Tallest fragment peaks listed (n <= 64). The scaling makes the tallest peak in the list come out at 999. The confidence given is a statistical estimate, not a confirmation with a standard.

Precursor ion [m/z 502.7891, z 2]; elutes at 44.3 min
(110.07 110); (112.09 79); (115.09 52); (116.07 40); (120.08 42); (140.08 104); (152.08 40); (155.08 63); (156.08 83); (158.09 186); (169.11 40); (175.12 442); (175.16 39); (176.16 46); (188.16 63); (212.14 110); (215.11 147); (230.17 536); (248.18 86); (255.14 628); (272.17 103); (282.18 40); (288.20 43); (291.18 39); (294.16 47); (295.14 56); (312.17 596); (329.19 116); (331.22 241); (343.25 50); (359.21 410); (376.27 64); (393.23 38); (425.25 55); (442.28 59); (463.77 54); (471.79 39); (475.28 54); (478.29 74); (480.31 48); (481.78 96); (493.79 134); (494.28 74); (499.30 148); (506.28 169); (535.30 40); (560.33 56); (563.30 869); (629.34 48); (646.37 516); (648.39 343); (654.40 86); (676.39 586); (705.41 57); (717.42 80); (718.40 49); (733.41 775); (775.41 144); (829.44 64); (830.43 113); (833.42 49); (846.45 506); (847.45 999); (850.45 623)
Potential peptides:
- (tmt)-EFGLGPR [99%]
Calculated monoisotopic mass: 1003.5654 Da | Precursor error: -1.7 ppm | Share of listed intensity explained: 62% | Neutral mass: 1003.564 Da
Annotated peaks: 112.09: immonium R-NH3 | 120.08: immonium F | 155.08: int GP | 158.09: y(1)-NH3 | 175.12: y(1) | 230.17: whole tag | 255.14: y(2)-NH3 | 272.17: y(2) | 312.17: y(3)-NH3 | 329.19: y(3) | 331.22: a(1) | 359.21: b(1) | 425.25: y(4)-NH3 | 442.28: y(4) | 478.29: a(2) | 493.79: prec-H2O++ | 499.30: y(5) | 506.28: b(2) | 535.30: a(3) | 563.30: b(3) | 629.34: y(6)-NH3 | 646.37: y(6) | 648.39: a(4) | 676.39: b(4) | 705.41: a(5) | 733.41: b(5)

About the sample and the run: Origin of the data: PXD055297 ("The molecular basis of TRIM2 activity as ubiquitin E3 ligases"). Species in the dataset: Homo sapiens and Mus musculus. Enzyme used for proteolysis: trypsin. Frag. method: HCD.